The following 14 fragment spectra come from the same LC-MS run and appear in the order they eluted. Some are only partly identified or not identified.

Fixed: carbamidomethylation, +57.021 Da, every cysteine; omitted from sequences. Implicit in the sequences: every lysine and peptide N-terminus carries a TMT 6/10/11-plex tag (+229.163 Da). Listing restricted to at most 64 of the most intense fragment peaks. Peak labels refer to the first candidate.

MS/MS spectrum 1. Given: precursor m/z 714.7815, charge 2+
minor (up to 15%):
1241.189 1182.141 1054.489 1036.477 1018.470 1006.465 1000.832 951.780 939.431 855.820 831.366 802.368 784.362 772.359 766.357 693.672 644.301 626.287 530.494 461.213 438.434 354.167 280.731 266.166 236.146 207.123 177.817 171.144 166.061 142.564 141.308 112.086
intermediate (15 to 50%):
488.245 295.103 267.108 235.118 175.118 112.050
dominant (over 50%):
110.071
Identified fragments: nothing assigned
Putative IDs: no peptide assigned

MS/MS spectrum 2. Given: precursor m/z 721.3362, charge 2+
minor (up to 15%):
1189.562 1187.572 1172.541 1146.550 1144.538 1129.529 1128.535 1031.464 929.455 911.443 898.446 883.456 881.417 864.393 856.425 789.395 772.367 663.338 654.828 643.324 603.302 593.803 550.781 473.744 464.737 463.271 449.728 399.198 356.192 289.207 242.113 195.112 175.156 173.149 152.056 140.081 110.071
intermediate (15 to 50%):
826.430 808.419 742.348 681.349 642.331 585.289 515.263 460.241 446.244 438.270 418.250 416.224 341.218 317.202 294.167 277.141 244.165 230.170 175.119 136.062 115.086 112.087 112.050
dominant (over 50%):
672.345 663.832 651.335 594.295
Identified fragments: {"175.12": "y1", "416.22": "y4", "317.20": "b1", "446.24": "b2", "399.20": "y4-NH3", "898.45": "y8-H3PO4", "449.73": "y8-H3PO4²⁺", "515.26": "b3-H3PO4", "643.32": "b4-H3PO4", "772.37": "b5-H3PO4", "464.74": "b6-H3PO4²⁺", "585.29": "b9-H3PO4²⁺", "289.21": "a1", "418.25": "a2", "672.35": "precursor-H3PO4²⁺", "242.11": "int. PGS", "112.09": "immonium R-NH3", "230.17": "tag ion"}
Putative IDs:
  SES[Phospho]QERPGSR (confidence 80%)
  SESQERPGS[Phospho]R (confidence 15%)
Taxon: Homo sapiens

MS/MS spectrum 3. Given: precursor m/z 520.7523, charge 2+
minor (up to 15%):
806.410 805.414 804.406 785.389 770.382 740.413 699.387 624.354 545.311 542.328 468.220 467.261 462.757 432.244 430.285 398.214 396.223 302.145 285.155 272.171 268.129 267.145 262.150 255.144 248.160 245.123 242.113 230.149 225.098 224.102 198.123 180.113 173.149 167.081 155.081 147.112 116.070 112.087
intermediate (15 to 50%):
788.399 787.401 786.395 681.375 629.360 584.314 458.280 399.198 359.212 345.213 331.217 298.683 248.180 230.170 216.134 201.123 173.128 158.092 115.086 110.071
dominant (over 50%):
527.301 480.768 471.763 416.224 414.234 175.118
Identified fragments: {"175.12": "y1", "262.15": "y2", "416.22": "y4", "359.21": "b1", "458.28": "b2", "158.09": "y1-NH3", "245.12": "y2-NH3", "302.15": "y3-NH3", "398.21": "y4-H2O", "399.20": "y4-NH3", "584.31": "y6-H3PO4", "527.30": "b3-H3PO4", "624.35": "b4-H3PO4", "681.38": "b5-H3PO4", "331.22": "a1", "430.29": "a2", "471.76": "precursor-H3PO4²⁺", "155.08": "int. PG", "224.10": "int. PGS-H2O", "242.11": "int. PGS", "112.09": "immonium R-NH3", "230.17": "tag ion"}
Putative IDs:
  EVS[Phospho]PGSR (confidence 90%)
Modified residues: phosphorylation on S3
Order taken from the database: P4-G5

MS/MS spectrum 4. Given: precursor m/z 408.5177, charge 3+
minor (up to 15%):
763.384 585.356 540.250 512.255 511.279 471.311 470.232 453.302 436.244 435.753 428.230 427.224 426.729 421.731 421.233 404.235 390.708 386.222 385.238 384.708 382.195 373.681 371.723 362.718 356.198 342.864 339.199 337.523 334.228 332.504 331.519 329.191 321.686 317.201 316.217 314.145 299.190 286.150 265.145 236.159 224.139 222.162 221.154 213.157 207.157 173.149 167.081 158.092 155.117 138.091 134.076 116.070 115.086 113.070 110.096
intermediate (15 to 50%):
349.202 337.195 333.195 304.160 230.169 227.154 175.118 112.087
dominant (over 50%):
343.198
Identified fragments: nothing assigned
Putative IDs: no reliable match

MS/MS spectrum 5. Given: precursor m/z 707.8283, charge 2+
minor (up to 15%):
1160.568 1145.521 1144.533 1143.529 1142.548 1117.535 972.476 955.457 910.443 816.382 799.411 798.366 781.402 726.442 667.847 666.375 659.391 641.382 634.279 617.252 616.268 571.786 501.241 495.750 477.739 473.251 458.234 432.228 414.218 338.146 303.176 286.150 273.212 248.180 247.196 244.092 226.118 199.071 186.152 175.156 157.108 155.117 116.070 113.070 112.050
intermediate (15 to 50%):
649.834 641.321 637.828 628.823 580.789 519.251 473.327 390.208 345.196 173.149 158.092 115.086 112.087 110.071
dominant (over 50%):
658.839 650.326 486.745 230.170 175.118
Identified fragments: {"175.12": "y1", "303.18": "y2", "390.21": "y3", "519.25": "y4", "634.28": "y5", "345.20": "b1", "157.11": "y1-H2O", "158.09": "y1-NH3", "286.15": "y2-NH3", "501.24": "y4-H2O", "616.27": "y5-H2O", "617.25": "y5-NH3", "972.48": "y8-H3PO4", "486.75": "y8-H3PO4²⁺", "414.22": "b2-H3PO4", "571.79": "b8-H3PO4²⁺", "658.84": "precursor-H3PO4²⁺", "112.09": "immonium R-NH3", "230.17": "tag ion"}
Putative IDs:
  DS[Phospho]LRDESQR (confidence 95%)
Modified residues: phosphorylation on S2
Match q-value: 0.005
Taxon: Homo sapiens
Order taken from the database: S2-R4

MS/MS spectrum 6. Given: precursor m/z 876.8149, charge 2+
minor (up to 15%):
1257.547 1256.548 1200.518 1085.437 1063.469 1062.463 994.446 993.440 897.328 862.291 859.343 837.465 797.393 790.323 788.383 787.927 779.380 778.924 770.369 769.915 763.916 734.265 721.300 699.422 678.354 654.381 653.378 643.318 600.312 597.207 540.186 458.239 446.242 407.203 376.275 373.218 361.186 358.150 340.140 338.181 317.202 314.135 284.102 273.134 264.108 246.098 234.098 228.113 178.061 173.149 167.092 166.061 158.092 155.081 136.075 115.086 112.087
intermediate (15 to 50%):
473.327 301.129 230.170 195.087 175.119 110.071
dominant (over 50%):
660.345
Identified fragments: nothing assigned
Putative IDs: no reliable match

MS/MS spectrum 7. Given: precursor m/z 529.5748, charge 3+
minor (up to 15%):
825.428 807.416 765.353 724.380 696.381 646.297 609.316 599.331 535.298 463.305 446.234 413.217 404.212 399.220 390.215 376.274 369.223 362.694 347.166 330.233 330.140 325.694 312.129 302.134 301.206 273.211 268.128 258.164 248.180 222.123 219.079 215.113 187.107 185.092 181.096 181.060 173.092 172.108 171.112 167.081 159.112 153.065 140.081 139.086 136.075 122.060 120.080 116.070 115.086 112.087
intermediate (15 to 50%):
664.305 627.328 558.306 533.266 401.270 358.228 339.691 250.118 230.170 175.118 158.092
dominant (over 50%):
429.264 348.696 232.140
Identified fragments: {"175.12": "y1", "232.14": "y2", "347.17": "y3", "446.23": "y4", "533.27": "y5", "664.31": "y6", "765.35": "y7", "301.21": "b1", "358.23": "b2", "429.26": "b3", "558.31": "b4", "158.09": "y1-NH3", "215.11": "y2-NH3", "330.14": "y3-NH3", "646.30": "y6-H2O", "627.33": "b5-H3PO4", "724.38": "b6-H3PO4", "825.43": "b7-H3PO4", "273.21": "a1", "330.23": "a2", "401.27": "a3", "159.11": "int. SV-CO", "187.11": "int. SV", "219.08": "int. MS", "302.13": "int. SVD", "112.09": "immonium R-NH3", "230.17": "tag ion"}
Putative IDs:
  AGAES[Phospho]PTMSVDGR (confidence 99%)
Modified residues: phosphorylation on S5
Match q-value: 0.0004
Taxon: Homo sapiens
Order taken from the database: S5-P6

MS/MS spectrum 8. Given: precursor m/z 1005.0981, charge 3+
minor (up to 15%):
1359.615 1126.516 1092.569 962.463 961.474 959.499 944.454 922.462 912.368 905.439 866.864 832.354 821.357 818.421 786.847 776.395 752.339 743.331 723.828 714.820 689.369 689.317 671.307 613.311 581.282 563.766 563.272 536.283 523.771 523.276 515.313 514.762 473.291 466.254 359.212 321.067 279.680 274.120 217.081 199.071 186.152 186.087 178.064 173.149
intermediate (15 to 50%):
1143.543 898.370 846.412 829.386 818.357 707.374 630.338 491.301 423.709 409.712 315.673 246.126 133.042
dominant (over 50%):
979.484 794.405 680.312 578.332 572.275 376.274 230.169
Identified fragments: {"376.27": "y1", "491.30": "y2", "578.33": "y3", "707.37": "y4", "794.41": "y5", "922.46": "y6", "979.48": "y7", "1092.57": "y8", "359.21": "b1", "515.31": "b2", "630.34": "b3", "315.67": "b3²⁺", "846.41": "b5", "423.71": "b5²⁺", "959.50": "b6", "473.29": "y2-H2O", "689.37": "y4-H2O", "776.40": "y5-H2O", "905.44": "y6-NH3", "961.47": "y7-H2O", "962.46": "y7-NH3", "613.31": "b3-NH3", "829.39": "b5-NH3", "514.76": "b7-H3PO4²⁺", "1143.54": "b8-H3PO4", "572.28": "b8-H3PO4²⁺", "1359.62": "b10-H3PO4", "680.31": "b10-H3PO4²⁺", "723.83": "b11-H3PO4²⁺", "752.34": "b12-H3PO4²⁺", "832.35": "b13-H3PO4²⁺", "912.37": "b14-H3PO4²⁺", "818.42": "a5", "186.09": "int. GQ", "199.07": "int. SE-H2O", "217.08": "int. SE", "246.13": "int. CL-CO", "274.12": "int. CL", "321.07": "int. CC", "133.04": "immonium C(cam)", "230.17": "tag ion"}
Putative IDs:
  ERDSELS[Phospho]DTDSGCCLGQSESDK (confidence 95%)
Modified residues: phosphorylation on S7
Taxon: Homo sapiens
Order taken from the database: S4-E5, S7-C14

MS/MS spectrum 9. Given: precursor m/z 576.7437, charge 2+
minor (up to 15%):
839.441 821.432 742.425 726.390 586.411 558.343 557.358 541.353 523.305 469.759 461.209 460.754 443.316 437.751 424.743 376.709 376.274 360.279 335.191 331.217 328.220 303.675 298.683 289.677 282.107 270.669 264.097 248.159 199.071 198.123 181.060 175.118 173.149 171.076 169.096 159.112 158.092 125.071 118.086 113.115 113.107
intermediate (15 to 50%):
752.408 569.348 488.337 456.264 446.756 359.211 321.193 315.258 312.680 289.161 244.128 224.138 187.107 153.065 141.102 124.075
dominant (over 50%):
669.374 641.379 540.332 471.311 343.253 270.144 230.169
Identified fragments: {"118.09": "y1", "343.25": "b1", "471.31": "b2", "187.11": "y2-H3PO4", "540.33": "b3-H3PO4", "669.37": "b4-H3PO4", "315.26": "a1", "443.32": "a2", "230.17": "tag ion"}
Putative IDs:
  LQS[Phospho]ETS[Phospho]V (confidence 75%)
  LQS[Phospho]ET[Phospho]SV (confidence 15%)
  LQSET[Phospho]S[Phospho]V (confidence 10%)

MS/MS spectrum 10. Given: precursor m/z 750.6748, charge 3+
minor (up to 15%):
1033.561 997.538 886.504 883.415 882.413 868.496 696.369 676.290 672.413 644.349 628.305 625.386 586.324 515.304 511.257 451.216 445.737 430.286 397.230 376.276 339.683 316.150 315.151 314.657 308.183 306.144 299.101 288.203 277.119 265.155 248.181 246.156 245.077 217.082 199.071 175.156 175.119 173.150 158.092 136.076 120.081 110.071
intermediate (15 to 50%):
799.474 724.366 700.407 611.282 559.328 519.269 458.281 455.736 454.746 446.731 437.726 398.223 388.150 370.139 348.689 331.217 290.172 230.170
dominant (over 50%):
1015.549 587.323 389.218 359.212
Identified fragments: nothing assigned
Putative IDs: no confident match

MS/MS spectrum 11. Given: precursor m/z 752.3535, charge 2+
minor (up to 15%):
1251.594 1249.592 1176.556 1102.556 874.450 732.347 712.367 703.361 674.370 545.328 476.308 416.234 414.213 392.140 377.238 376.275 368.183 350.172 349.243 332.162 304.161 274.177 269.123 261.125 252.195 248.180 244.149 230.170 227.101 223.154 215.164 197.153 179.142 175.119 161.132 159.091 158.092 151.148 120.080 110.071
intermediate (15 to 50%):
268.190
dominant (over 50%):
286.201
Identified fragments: {"175.12": "y1", "304.16": "y2", "732.35": "y6", "377.24": "b1", "476.31": "b2", "158.09": "y1-NH3", "545.33": "b3-H3PO4", "674.37": "b4-H3PO4", "874.45": "b6-H3PO4", "1102.56": "b8-H3PO4", "349.24": "a1", "703.36": "precursor-H3PO4²⁺", "120.08": "immonium F", "230.17": "tag ion"}
Putative IDs:
  FVS[Phospho]EAELDER (confidence 90%)
Modified residues: phosphorylation on S3
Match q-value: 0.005
Taxon: Homo sapiens
Order taken from the database: S3-E4, A5-D8

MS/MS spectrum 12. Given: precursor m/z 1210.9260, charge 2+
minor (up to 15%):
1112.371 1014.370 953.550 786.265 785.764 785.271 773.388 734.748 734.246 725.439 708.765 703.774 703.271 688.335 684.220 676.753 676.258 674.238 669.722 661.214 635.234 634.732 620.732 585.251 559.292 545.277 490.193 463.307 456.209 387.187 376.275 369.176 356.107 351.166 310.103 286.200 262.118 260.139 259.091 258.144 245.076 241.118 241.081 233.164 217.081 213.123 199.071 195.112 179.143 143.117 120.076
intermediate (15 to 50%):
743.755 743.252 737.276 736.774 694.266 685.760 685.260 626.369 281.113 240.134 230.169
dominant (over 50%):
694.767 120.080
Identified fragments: nothing assigned
Putative IDs: unidentified

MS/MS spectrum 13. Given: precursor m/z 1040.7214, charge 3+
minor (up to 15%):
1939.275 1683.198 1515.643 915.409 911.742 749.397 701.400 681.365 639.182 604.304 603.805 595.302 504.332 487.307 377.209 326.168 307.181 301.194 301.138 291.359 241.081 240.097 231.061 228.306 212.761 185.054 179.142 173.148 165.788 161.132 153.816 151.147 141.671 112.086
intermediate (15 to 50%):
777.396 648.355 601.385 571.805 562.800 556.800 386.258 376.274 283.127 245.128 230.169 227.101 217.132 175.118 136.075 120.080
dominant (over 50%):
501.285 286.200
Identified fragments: nothing assigned
Putative IDs: no reliable match

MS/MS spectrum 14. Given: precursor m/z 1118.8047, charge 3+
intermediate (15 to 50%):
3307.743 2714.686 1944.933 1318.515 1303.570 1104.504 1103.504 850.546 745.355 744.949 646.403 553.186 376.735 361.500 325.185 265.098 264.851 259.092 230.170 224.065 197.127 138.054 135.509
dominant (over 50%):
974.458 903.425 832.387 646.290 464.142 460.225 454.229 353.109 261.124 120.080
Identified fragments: nothing assigned
Putative IDs: unassigned

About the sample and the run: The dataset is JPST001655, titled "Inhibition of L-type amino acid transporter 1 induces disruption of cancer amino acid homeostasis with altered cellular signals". Material from Homo sapiens was analysed. Digested with trypsin. Instrument of acquisition: Q Exactive.